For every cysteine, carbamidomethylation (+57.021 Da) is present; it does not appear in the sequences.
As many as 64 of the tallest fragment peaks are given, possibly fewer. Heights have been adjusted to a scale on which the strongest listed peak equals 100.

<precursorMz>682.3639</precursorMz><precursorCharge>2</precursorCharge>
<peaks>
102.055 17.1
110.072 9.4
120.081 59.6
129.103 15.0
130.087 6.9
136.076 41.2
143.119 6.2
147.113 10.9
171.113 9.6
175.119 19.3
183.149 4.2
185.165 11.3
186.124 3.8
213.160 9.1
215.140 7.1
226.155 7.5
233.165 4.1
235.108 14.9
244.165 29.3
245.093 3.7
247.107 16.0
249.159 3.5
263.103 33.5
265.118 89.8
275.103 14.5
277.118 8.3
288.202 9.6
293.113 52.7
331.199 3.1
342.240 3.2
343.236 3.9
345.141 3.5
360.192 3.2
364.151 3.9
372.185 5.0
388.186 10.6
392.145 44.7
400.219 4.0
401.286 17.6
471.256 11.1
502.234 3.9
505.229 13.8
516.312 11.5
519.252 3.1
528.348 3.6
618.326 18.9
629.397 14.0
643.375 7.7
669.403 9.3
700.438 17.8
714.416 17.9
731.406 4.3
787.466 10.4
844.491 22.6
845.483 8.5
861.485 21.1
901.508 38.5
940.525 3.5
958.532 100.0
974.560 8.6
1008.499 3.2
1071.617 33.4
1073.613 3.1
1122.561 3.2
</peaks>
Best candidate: EYLGGGSALDLLR
Certainty: 99%
Modified residues: none; Protein's organism: Homo sapiens
Peaks accounted for: a1+ = 102.06, immonium Y = 136.08, int LG-CO = 143.12, int LG = 171.11, y1+ = 175.12, a2+ = 265.12, b2-H2O+ = 275.10, y2+ = 288.20, b2+ = 293.11, b3-H2O+ = 388.19, y3+ = 401.29, y10-NH3++ = 471.26, b5-H2O+ = 502.23, y4+ = 516.31, y5+ = 629.40, y6+ = 700.44, y7+ = 787.47, y8+ = 844.49, y9+ = 901.51, y10-H2O+ = 940.53, y10+ = 958.53, y11+ = 1071.62

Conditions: The sample was obtained from Homo sapiens. Sample details: run type: fraction series; strain: Hep3B; material: cells; health: hepatocellular carcinoma; method: Q Exactive, data-dependent LC-MS/MS; fraction: fraction 9. Ion dissociation was performed by HCD.